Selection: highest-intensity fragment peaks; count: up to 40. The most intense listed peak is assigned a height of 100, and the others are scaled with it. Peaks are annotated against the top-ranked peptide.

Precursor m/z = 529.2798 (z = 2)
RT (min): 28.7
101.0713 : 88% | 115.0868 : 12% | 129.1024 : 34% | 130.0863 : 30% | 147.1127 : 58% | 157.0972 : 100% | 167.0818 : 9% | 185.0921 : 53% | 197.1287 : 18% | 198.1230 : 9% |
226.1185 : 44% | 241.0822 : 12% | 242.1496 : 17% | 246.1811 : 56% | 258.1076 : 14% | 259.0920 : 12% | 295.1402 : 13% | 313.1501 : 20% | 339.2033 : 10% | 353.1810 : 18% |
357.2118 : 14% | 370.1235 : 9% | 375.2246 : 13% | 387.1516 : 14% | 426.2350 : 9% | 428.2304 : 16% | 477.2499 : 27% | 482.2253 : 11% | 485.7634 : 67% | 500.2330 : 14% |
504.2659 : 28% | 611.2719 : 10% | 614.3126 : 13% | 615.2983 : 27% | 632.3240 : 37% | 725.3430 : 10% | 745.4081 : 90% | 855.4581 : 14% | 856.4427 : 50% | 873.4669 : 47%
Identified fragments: immonium Q (101.07), y1-H2O (129.10), y1-NH3 (130.09), y1 (147.11), a2 (157.10), b2-H2O (167.08), b2 (185.09), int(PQ-CO) (198.12), int(PQ) (226.12), int(EE-H2O) (241.08), int(QL) (242.15), y2 (246.18), int(QE) (258.11), int(EE) (259.09), b3-H2O (295.14), b3 (313.15), int(PQL) (339.20), y3-H2O (357.21), y3 (375.22), int(QEE) (387.15), b4 (426.24), y7-H2O(2+) (428.23), y8-NH3(2+) (477.25), y8(2+) (485.76), int(LQEE) (500.23), y4 (504.27), y5-H2O (614.31), y5-NH3 (615.30), y5 (632.32), int(PQLQEE) (725.34), y6 (745.41), y7-H2O (855.46), y7-NH3 (856.44), y7 (873.47)
ID: SPQLQEEVK, probability 0.99
Calculated monoisotopic mass: 1056.5451 Da; Error: -0.1 ppm; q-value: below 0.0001; Measured neutral mass: 1056.545 Da; Residues whose order the peaks leave open: none

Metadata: The biological source of the sample is Drosophila melanogaster. The digestion used trypsin. How were the spectra acquired? On Q Exactive, using HCD.